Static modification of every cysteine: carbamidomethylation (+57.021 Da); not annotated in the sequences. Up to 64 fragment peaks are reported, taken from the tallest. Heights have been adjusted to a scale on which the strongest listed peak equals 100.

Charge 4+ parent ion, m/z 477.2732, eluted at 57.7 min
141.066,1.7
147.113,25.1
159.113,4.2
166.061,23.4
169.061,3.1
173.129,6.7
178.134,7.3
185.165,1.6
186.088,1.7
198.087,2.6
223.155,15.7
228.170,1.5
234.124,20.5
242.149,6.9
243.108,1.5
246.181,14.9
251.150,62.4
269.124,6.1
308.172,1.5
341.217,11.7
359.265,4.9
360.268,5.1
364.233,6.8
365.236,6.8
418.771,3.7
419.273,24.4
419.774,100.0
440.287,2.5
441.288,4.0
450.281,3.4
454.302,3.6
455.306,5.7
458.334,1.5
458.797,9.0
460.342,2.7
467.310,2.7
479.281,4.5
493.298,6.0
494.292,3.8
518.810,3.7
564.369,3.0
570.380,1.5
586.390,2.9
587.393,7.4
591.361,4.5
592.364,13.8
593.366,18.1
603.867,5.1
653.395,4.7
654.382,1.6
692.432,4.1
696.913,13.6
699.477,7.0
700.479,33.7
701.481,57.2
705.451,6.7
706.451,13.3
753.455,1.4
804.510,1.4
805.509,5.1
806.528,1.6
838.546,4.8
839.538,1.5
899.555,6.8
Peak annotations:
y1 +K	147.113
y2 +V	246.181
y3 +I	359.265
y8	899.555
y8++	450.281
y9++ +H	518.810
y11++ +GI	603.867
y12++ +V	653.395
y13++ +S	696.913
b2 +AN	186.088
b3 +G	243.108
y2-H2O	228.170
b2-NH3	169.061
First choice: ANGATVSVGIHPSKVEIVK, probable
Modifications: none | Molecular formula: C84H144N24O26 | Monoisotopic mass: 1905.0684 Da | Bonds covered: 10 of 18 | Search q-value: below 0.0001 | Order not shown by the fragments: A1-N2, A4-V6, G9-I10, P12-E16

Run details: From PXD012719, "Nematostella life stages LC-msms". Origin (species): Nematostella vectensis. For digestion, trypsin was used. Instrument and fragmentation method: Q Exactive, HCD.